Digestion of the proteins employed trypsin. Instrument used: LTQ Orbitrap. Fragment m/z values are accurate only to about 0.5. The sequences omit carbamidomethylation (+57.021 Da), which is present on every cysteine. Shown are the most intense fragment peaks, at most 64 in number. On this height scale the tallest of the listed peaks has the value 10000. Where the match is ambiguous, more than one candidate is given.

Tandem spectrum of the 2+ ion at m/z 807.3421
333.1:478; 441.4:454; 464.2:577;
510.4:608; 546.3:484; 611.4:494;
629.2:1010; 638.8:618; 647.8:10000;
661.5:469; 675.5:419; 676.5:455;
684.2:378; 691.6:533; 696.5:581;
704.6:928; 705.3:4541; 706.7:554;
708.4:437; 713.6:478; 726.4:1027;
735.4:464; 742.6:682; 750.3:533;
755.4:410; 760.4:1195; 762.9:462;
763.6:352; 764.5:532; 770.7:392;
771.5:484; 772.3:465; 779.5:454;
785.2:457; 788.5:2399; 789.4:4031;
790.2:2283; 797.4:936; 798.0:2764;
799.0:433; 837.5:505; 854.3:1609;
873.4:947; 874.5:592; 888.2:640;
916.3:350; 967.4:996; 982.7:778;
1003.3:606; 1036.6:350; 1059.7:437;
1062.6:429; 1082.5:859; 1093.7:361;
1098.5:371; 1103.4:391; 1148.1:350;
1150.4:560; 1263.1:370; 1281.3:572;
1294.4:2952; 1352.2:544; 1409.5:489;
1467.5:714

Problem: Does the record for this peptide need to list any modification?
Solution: No.

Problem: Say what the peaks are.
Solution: 333.1 [y3 +ADK], 464.2 [y4 +M], 611.4 [y5 +F], 726.4 [y6 +D], 854.3 [y7 +Q], 967.4 [y8 +I], 1082.5 [y9 +D], 1294.4 [y11 +PD], 647.8 [y11^2], 1409.5 [y12 +D], 705.3 [y12^2], 760.4 [b7], 888.2 [b8 +Q], 1003.3 [b9 +D], 1150.4 [b10 +F], 1281.3 [b11 +M], 1467.5 [b13 +AD], 708.4 [y6-H2O], 629.2 [b6-H2O], 798.0 [prec-H2O^2]

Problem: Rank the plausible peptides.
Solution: {"GFDPDDIQDFMADK": "almost certain, 99%"}